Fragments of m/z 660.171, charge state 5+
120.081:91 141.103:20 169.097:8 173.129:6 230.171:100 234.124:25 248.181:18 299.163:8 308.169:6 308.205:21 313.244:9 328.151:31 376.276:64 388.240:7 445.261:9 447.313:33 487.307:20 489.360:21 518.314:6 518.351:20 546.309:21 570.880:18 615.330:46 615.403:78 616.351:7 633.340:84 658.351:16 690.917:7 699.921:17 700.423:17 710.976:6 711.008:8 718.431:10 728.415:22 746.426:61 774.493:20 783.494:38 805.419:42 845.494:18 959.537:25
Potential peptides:
  (+229.16)-SAGTSLVNFFSSLMNLEEK(+229.16)PAPAAK(+229.16) (confident, 99%)
PTMs: a TMT 6/10/11-plex tag on the N-terminus, a TMT 6/10/11-plex tag on K19 and a TMT 6/10/11-plex tag on K25; Monoisotopic mass: 3295.8095 Da; Bond coverage: 14 of 24; Source protein: Apolipoprotein A-II (Apoa2, P09813); Location: 78-102; Observed mass: 3295.819 Da; Stretches of unproven order: S1-A2, F9-L16, P20-A21
Fragment matches: [(230.171, "cleaved tag"), (120.081, "Imm-F"), (633.340, "b5"), (615.403, "y4"), (376.276, "y1"), (746.426, "b6"), (615.330, "b5-H2O"), (783.494, "y6"), (447.313, "y2"), (959.537, "b8"), (728.415, "b6-H2O"), (308.205, "y4²⁺"), (546.309, "b4"), (141.103, "internal PA-CO"), (518.351, "y3"), (487.307, "internal EK(+229.16)"), (570.880, "y7²⁺"), (845.494, "b7"), (700.423, "y9²⁺ iso1"), (699.921, "y9²⁺"), (718.431, "a6"), (445.261, "b3"), (169.097, "internal PA"), (616.351, "internal EEK(+229.16)"), (388.240, "b2"), (690.917, "y9-H2O²⁺"), (518.314, "a4")]

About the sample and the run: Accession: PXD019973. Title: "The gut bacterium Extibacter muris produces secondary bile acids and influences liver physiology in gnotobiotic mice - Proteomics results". The sample comes from Mus musculus. Conditions of this sample: material: liver. Proteins were proteolysed with trypsin. Which instrument? Q Exactive HF.